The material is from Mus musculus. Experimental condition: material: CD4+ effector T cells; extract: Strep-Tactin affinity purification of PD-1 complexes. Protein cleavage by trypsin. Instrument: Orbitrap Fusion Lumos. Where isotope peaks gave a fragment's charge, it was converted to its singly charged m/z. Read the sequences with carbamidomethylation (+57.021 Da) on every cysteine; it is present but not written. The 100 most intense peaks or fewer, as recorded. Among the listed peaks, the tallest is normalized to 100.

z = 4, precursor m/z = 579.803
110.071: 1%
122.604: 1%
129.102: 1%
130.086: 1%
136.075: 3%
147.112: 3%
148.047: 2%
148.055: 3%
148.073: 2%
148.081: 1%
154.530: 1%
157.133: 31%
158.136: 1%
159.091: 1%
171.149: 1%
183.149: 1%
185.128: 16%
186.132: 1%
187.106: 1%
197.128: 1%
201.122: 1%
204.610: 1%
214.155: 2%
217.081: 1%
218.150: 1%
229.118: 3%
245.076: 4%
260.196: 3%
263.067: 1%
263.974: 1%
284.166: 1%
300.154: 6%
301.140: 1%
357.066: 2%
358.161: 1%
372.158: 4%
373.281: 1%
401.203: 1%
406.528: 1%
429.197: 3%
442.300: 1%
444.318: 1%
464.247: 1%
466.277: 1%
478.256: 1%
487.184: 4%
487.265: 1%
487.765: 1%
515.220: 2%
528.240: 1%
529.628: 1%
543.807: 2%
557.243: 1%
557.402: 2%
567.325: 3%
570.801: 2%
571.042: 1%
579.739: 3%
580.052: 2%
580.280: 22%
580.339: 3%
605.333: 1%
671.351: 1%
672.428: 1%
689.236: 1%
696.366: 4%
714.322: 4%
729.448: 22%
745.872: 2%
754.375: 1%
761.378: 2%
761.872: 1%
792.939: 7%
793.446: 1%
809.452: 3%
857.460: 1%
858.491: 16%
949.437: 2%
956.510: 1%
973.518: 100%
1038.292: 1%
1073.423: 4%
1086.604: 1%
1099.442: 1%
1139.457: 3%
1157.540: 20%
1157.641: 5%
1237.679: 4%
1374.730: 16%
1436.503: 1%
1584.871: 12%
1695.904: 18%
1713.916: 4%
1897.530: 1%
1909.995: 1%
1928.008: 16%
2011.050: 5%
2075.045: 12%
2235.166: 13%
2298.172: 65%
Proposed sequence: QLM(+15.99)DVEPIHSDILLETYKR 0.99
Molecular formula: C102H166N26O33S
Monoisotopic mass: 2315.1831 Da
Explained intensity: 23%
Cleavages seen: 10 of 18
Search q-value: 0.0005
Measured neutral mass: 2315.183 Da
Residues the ladder does not order: Q1-L2, D4-V5, P7-I8, S10-L13, Y17-R19
Annotation:
immonium H: 110.071
immonium Y: 136.075
a2: 214.155
y4^2: 284.166
b3-NH3: 372.158
y3: 466.277
b4-NH3: 487.184
y4: 567.325
y5: 696.366
b13^2: 754.375
y13^2: 792.939
y13^2 M+1: 793.446
y6: 809.452
y14^2: 857.460
y10: 1237.679
y11: 1374.730
y13: 1584.871
y14-H2O: 1695.904
y14: 1713.916
y16-H2O: 1909.995
y16: 1928.008
y17-CH4SO: 2011.050
y17: 2075.045